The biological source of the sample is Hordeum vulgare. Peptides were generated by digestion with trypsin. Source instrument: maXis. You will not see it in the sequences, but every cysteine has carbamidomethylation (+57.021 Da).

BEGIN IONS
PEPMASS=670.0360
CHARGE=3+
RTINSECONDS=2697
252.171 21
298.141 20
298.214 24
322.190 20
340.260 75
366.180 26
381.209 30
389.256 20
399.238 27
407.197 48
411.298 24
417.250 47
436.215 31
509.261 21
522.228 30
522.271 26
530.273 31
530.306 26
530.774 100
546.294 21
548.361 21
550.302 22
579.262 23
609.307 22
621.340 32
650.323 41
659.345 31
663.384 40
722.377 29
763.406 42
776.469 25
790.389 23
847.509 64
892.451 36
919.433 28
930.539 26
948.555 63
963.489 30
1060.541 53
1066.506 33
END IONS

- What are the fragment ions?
  y9^2+ at 530.774, b3 at 340.260, b8 at 847.509, b9 at 948.555, y9 at 1060.541, y3 at 407.197, y6 at 763.406, y5 at 650.323, b6 at 663.384, y7 at 892.451, y4 at 522.228, y8 at 963.489, b9-H2O at 930.539, int. HDL at 366.180, b7 at 776.469, b4 at 411.298, int. ILA at 298.214, y14-H2O^2+ at 790.389, b5 at 548.361, int. PAE at 298.141, int. LAH at 322.190

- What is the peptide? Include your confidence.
  LILAHDLATPAELKDMEK
Confidence: 0.99